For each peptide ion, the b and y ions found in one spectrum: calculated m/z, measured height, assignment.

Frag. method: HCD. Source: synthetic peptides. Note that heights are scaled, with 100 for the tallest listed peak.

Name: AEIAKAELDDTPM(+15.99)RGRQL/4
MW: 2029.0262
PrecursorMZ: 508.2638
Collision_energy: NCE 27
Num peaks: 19
132.102 9 y1
201.087 44 b2
314.171 3 b3
385.208 1 b4
437.240 5 y7++
487.764 27 y8++
513.303 4 b5
545.277 13 y9++
549.282 25 y14+++
572.961 43 y15+++
602.791 19 y10++
610.656 100 y16+++
653.670 20 y17+++
659.333 9 y11++
713.383 4 b7
723.854 9 y12++
759.372 27 y13++
823.420 6 y14++
858.939 4 y15++

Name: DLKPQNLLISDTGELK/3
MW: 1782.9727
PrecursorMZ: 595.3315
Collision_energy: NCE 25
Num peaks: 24
147.113 2 y1
229.118 7 b2
260.197 3 y2
348.687 17 b6++
375.187 1 y7++
405.229 37 b7++
431.729 18 y8++
446.261 4 y4
461.771 17 b8++
488.271 2 y9++
518.313 4 b9++
547.309 11 y5
561.830 2 b10++
582.325 4 b5
662.336 18 y6
696.367 47 b6
714.391 2 y13++
749.368 86 y7
778.438 6 y14++
809.452 53 b7
862.452 100 y8
922.536 35 b8
975.536 27 y9
1035.620 2 b9

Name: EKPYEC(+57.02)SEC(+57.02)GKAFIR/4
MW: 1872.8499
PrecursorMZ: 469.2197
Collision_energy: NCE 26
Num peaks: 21
175.119 5 y1
258.145 3 b2
288.203 3 y2
317.705 1 y5++
346.216 3 y6++
356.515 2 y9+++
409.858 13 y10+++
426.231 28 y7++
435.271 6 y3
490.753 24 y8++
506.309 10 y4
518.261 2 b4
534.269 100 y9++
539.578 16 y13+++
582.276 4 y14+++
614.284 78 y10++
634.404 1 y5
678.805 7 y11++
691.425 6 y6
760.337 2 y12++
851.456 4 y7